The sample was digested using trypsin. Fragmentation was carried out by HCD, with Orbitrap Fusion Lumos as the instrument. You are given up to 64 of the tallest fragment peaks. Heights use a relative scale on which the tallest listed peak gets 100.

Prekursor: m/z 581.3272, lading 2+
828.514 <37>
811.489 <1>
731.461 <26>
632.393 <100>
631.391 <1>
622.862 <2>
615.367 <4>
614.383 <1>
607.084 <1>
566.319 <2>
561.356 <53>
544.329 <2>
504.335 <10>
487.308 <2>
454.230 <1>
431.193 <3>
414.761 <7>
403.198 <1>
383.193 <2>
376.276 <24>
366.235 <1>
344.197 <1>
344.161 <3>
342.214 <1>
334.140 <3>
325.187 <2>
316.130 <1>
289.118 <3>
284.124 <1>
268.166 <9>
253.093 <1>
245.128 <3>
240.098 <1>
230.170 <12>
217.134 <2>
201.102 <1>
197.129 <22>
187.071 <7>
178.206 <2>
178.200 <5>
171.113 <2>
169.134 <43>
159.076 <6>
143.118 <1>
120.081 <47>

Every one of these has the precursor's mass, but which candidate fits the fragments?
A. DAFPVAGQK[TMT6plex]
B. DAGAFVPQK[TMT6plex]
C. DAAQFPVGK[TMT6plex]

DAFPVAGQK[TMT6plex], choice A. Matches among the b and y ions: 11 for A, 3 for B and 2 for C.

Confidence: secure
Assignments: 632.39 y4, 561.36 y3, 120.08 imm(F), 169.13 internal PV-CO, 828.51 y6, 731.46 y5, 376.28 y1, 197.13 internal PV, 230.17 whole tag, 504.34 y2, 268.17 internal PVA, 187.07 b2, 414.76 y6++, 159.08 a2, 615.37 y4-NH3, 245.13 internal FP, 334.14 b3, 431.19 b4, 487.31 y2-NH3, 544.33 y3-NH3, 217.13 internal FP-CO, 171.11 internal VA, 325.19 internal PVAG, 316.13 b3-H2O, 614.38 y4-H2O, 366.24 y5++, 143.12 internal VA-CO, 811.49 y6-NH3, 344.20 internal FPV, 403.20 a4